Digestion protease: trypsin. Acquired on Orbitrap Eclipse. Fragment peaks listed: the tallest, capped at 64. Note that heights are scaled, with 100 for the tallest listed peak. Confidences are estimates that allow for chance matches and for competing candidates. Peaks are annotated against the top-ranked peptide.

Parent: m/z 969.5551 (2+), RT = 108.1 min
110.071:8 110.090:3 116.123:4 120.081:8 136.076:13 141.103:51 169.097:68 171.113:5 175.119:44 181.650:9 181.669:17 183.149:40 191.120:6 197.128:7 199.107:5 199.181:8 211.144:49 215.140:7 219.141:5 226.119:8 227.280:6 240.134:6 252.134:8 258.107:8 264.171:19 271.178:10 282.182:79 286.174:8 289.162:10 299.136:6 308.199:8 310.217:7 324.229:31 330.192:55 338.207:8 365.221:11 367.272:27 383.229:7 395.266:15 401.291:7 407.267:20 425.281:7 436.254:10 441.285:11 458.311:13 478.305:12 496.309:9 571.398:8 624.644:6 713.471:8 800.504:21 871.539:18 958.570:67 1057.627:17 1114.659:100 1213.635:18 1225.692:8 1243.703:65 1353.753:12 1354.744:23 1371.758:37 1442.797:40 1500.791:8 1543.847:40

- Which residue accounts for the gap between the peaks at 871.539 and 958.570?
  Spacing 87.031 -> serine (S), residue mass 87.032.

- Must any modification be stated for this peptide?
  No, there is none to report.

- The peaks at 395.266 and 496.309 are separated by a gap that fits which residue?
  The spacing comes out at 101.043. That corresponds to threonine (T), residue mass 101.048.

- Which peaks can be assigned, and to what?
  141.103 a2, 169.097 b2, 171.113 internal-LG, 175.119 y1, 183.149 internal-PL-CO, 197.128 internal-IT-H2O, 211.144 internal-PL, 215.140 internal-IT, 258.107 internal-QE, 264.171 b3-H2O, 271.178 y2-NH3, 282.182 b3, 286.174 internal-ITA, 324.229 internal-PLI, 367.272 a4, 395.266 b4, 401.291 y3, 441.285 y4-NH3, 458.311 y4, 478.305 b5-H2O, 496.309 b5, 571.398 y5, 713.471 y7, 800.504 y8, 871.539 y9, 958.570 y10, 1057.627 y11, 1114.659 y12, 1225.692 y13-H2O, 1243.703 y13, 1353.753 y14-H2O, 1354.744 y14-NH3, 1371.758 y14, 1442.797 y15, 1543.847 y16

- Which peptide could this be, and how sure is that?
  1) APLITAQEGVSASAALGLLR (99%)